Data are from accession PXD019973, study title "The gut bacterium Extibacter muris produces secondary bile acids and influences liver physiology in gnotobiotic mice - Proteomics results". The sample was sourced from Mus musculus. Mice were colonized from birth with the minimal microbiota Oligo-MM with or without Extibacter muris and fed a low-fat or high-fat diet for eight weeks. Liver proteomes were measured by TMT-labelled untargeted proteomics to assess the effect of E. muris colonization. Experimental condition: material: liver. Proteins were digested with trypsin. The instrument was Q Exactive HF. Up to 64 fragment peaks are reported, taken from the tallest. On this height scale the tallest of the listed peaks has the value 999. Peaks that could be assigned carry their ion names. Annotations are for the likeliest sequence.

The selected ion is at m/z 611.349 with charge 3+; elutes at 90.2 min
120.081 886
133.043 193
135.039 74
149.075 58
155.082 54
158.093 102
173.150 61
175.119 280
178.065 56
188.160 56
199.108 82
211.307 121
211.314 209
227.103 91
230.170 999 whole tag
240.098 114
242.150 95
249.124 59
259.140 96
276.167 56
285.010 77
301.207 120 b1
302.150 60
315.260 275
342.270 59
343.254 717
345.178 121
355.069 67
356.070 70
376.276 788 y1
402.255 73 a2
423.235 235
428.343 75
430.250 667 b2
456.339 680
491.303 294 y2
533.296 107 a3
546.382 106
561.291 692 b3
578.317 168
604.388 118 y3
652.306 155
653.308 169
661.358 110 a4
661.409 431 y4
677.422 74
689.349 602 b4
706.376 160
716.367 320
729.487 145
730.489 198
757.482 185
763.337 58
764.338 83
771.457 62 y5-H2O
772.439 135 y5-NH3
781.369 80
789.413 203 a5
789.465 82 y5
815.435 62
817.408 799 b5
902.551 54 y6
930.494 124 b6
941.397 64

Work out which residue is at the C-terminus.
Lysine, symbol K.

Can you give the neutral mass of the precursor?
The neutral mass is 1831.025 Da, from (m/z − 1.00728) × 3.

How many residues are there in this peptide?
Length: 12 residues.

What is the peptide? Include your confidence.
[TMT6plex]-AEMQQILQGLDK[TMT6plex]
Estimated probability: 0.99